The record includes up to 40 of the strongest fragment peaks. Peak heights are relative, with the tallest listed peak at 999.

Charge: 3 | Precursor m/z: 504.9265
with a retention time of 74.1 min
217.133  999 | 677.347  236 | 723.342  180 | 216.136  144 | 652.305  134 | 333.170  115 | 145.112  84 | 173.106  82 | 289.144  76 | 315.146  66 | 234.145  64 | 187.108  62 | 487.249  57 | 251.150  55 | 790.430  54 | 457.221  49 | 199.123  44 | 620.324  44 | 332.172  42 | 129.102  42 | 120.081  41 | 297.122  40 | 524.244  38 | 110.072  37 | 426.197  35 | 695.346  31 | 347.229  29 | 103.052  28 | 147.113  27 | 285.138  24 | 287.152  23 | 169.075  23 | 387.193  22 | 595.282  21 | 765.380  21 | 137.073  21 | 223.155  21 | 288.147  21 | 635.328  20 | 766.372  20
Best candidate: HLASDAGAIGDGTISK, 99%
Mods: none
Elemental formula: C63H105N19O24
Error: -0.2 ppm
Observed mass: 1511.758 Da
Stretches of unproven order: H1-L2, A3-D5, D11-T13
Assignments:
y1+ 147.113
y2+ 234.145
y3+ 347.229
y6+ 620.324
y7+ 677.347
y8+ 790.430
b2+ 251.150
b5+ 524.244
b6+ 595.282
b7+ 652.305
b8+ 723.342
y1-H2O+ 129.102
y2-H2O+ 216.136
a2+ 223.155
a8+ 695.346
immonium H 110.072

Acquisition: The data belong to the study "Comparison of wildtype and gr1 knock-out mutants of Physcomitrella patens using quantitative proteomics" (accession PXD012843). The analysed material came from Physcomitrium patens. Conditions of this sample: material: protonema; treatment: high light; time: 1 h; mixed genotypes: wild type background (plastid roGFP2 sensor line) and gr1 knockout. Peptides were produced with trypsin as the protease. Acquisition details: instrument Q Exactive, fragmentation HCD.